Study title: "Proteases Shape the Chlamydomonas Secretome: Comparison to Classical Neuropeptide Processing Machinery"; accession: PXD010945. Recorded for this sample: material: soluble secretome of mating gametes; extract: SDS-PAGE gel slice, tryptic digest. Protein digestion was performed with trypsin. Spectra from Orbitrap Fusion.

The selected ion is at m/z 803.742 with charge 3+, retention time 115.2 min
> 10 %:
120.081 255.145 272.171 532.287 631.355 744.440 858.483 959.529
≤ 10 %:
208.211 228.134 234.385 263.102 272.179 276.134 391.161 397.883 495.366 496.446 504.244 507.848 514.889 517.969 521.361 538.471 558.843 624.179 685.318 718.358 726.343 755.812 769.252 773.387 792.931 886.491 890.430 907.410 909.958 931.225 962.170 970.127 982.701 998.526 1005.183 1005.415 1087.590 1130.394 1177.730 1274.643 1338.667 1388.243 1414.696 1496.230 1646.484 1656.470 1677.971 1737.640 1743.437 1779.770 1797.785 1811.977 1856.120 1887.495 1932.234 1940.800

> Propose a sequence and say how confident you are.
FDGALNVDITEFQTNLVPYPR, almost certain

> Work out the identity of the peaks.
272.171 [y2] | 532.287 [y4] | 631.355 [y5] | 744.440 [y6] | 858.483 [y7] | 959.529 [y8] | 1087.590 [y9] | 263.102 [b2] | 391.161 [b4] | 504.244 [b5] | 255.145 [y2-NH3] | 228.134 [internal LN] | 276.134 [internal FQ] | 120.081 [immonium F]